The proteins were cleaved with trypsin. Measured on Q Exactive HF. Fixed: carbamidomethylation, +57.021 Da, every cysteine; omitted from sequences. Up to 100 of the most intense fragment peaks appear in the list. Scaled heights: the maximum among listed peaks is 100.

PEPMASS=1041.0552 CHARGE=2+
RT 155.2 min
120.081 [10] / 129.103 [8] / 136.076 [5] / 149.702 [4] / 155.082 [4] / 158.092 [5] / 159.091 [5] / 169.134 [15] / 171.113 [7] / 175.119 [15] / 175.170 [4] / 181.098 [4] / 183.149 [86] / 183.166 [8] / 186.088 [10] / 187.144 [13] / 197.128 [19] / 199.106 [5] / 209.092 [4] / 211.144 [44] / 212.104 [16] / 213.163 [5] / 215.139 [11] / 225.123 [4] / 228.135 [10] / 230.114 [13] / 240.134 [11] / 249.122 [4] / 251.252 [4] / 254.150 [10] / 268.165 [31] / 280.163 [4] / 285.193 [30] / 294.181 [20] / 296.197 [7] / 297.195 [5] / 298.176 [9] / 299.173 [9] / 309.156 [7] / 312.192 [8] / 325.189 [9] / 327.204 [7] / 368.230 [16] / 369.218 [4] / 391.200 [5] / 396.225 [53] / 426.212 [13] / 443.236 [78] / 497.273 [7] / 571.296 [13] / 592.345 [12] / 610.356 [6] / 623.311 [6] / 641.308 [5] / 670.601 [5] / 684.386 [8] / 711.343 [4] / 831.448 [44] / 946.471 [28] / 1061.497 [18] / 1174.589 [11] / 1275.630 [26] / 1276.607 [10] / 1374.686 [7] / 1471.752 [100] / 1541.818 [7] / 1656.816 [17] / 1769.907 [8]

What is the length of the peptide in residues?
Number of residues: 19.

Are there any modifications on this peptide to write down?
No modifications to list.

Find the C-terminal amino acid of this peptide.
That is arginine (R).

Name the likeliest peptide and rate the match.
ITPIGQPVTLDDFLQPGNR
Reliability: 99%

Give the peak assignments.
175.119 (y1), 443.236 (y4), 571.296 (y5), 684.386 (y6), 831.448 (y7), 946.471 (y8), 1061.497 (y9), 1174.589 (y10), 1275.630 (y11), 1374.686 (y12), 1471.752 (y13), 1656.816 (y15), 1769.907 (y16), 215.139 (b2), 312.192 (b3), 610.356 (b6), 158.092 (y1-NH3), 426.212 (y4-NH3), 197.128 (b2-H2O), 294.181 (b3-H2O), 592.345 (b6-H2O), 187.144 (a2), 155.082 (internal PG), 171.113 (internal IG), 181.098 (internal TP-H2O), 183.149 (internal PI-CO), 186.088 (internal GQ), 199.106 (internal TP), 211.144 (internal PI), 268.165 (internal PIG), 280.163 (internal PVT-H2O), 298.176 (internal PVT), 299.173 (internal IGQ), 325.189 (internal QPV), 396.225 (internal PIGQ), 120.081 (imm. F)